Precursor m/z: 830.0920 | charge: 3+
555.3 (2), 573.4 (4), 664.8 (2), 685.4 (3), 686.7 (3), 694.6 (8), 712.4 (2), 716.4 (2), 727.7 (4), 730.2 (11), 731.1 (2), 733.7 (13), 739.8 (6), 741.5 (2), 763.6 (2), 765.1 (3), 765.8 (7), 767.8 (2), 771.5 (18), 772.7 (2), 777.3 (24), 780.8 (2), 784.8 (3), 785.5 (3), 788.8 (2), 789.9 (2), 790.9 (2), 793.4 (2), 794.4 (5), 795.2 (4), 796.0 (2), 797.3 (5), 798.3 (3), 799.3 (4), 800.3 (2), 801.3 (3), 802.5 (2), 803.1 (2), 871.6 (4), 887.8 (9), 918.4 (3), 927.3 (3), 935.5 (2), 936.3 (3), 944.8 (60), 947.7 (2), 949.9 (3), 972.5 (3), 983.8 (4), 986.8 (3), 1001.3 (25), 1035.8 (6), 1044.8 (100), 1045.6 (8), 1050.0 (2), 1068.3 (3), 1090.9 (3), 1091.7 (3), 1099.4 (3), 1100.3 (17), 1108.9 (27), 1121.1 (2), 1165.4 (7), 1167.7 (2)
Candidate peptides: {"SALQSINEWAAQ(+0.98)TTDGKLPEVTK": "45%", "SALQSIN(+0.98)EWAAQTTDGKLPEVTK": "40%"}
Source protein: Serpin H1 (SERPINH1, Q2KJH6) | Location: 168-190 | Observed mass: 2487.254 Da
Peak annotations, assuming the first:
555.3 2 unassigned
573.4 4 y5
664.8 2 unassigned
685.4 3 unassigned
686.7 3 unassigned
694.6 8 unassigned
712.4 2 unassigned
716.4 2 unassigned
727.7 4 unassigned
730.2 11 y14^2+
731.1 2 unassigned
733.7 13 unassigned
739.8 6 unassigned
741.5 2 unassigned
763.6 2 unassigned
765.1 3 unassigned
765.8 7 unassigned
767.8 2 unassigned
771.5 18 y21-H2O^3+
772.7 2 unassigned
777.3 24 unassigned
780.8 2 unassigned
784.8 3 unassigned
785.5 3 unassigned
788.8 2 unassigned
789.9 2 unassigned
790.9 2 unassigned
793.4 2 unassigned
794.4 5 unassigned
795.2 4 unassigned
796.0 2 unassigned
797.3 5 unassigned
798.3 3 unassigned
799.3 4 unassigned
800.3 2 unassigned
801.3 3 unassigned
802.5 2 unassigned
803.1 2 unassigned
871.6 4 y8
887.8 9 y16^2+
918.4 3 unassigned
927.3 3 unassigned
935.5 2 unassigned
936.3 3 unassigned
944.8 60 y17^2+
947.7 2 unassigned
949.9 3 unassigned
972.5 3 unassigned
983.8 4 unassigned
986.8 3 unassigned
1001.3 25 unassigned
1035.8 6 unassigned
1044.8 100 y19^2+
1045.6 8 unassigned
1050.0 2 unassigned
1068.3 3 unassigned
1090.9 3 unassigned
1091.7 3 unassigned
1099.4 3 unassigned
1100.3 17 y20-H2O^2+ or b10
1108.9 27 y20^2+
1121.1 2 unassigned
1165.4 7 unassigned
1167.7 2 unassigned

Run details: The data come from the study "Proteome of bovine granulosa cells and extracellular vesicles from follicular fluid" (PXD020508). Origin (species): Bos taurus. Experimental condition: material: follicular fluid extracellular vesicles; setting: small antral follicles 3-6 mm; extract: SDS-PAGE 10 bands, in-gel trypsin digest. The protein sample was treated with trypsin for digestion. Spectrometer: LTQ Orbitrap Velos. Fragment m/z values are accurate only to about 0.5.